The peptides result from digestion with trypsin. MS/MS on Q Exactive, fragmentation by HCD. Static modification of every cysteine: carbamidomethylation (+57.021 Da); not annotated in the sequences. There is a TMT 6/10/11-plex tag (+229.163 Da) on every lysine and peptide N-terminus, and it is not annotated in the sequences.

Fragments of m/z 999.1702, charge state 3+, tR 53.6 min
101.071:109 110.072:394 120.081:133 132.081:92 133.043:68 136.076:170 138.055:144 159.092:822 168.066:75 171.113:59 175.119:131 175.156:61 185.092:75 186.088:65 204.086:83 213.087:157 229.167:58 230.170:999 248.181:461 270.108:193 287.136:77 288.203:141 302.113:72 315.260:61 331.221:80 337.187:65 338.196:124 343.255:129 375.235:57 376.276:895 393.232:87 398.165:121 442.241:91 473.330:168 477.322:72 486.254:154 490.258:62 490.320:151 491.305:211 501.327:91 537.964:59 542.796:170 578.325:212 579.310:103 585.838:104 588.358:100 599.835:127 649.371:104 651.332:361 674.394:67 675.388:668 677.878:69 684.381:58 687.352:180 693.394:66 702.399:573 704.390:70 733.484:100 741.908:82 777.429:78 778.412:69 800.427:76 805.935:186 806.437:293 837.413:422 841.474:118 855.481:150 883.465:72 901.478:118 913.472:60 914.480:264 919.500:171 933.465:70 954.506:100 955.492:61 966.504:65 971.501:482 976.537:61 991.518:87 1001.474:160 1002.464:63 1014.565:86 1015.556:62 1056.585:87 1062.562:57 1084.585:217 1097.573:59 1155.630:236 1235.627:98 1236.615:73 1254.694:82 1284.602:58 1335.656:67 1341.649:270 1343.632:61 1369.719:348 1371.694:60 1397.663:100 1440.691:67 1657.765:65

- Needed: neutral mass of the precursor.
  2994.489 Da, from (m/z − 1.00728) × 3.

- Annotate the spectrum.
  376.28 y1; 491.31 y2; 651.33 y3; 837.41 y4; 1341.65 y9; 331.22 b1; 501.33 b3; 588.36 b4; 702.40 b5; 914.48 b7; 971.50 b8; 1084.59 b9; 1155.63 b10; 1254.69 b11; 1369.72 b12; 684.38 b5-H2O; 473.33 a3; 1056.59 a9; 270.11 internal PDG; 133.04 imm(C(cam)); 136.08 imm(Y); 159.09 imm(W); 230.17 tag ion

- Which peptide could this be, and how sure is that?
  1. TGLSNPDGLAVDWVGGNLYWCDK (0.99)

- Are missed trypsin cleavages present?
  The peptide contains none.

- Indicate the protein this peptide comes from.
  Prolow-density lipoprotein receptor-related protein 1 (LRP1, Q07954), residues 3099 to 3121.